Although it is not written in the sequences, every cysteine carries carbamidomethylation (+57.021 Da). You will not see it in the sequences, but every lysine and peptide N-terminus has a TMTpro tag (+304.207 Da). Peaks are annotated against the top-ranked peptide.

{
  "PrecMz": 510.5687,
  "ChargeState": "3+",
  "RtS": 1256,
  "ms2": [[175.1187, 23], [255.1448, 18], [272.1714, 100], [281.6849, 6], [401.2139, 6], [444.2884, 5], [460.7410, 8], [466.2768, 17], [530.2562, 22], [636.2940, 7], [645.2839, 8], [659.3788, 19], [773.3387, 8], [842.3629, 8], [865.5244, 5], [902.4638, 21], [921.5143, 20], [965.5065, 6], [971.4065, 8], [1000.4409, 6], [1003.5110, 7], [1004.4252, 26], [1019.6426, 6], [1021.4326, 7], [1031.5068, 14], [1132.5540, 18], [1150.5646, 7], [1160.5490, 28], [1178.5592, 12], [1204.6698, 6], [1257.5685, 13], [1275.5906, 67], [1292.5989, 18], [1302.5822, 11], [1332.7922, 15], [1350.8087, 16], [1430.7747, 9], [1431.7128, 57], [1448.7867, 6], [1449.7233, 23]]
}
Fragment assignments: 272.1714 = y2, 1160.5490 = b7-H3PO4, 175.1187 = y1, 530.2562 = y4, 902.4638 = b5-H3PO4, 659.3788 = b3-H3PO4, 255.1448 = y2-NH3, 1031.5068 = b6-H3PO4, 645.2839 = y5, 773.3387 = y6, 971.4065 = y8-H3PO4, 842.3629 = y7-H3PO4, 1000.4409 = b5, 401.2139 = y3
Likeliest peptide: RES[Phospho]QDEEPR (confidence 99%)
Mods: phosphorylation on S3 | Calculated mass: 1528.6844 Da | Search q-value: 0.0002 | Organism: Mus musculus | Precursor neutral mass: 1528.684 Da | Order not shown by the fragments: R1-S3

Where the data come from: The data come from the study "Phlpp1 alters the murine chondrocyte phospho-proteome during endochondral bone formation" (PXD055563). Source organism: Mus musculus. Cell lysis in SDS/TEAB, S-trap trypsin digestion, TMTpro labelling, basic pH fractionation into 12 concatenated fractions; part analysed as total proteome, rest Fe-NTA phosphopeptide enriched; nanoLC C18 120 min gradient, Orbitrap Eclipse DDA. Digestion protease: trypsin.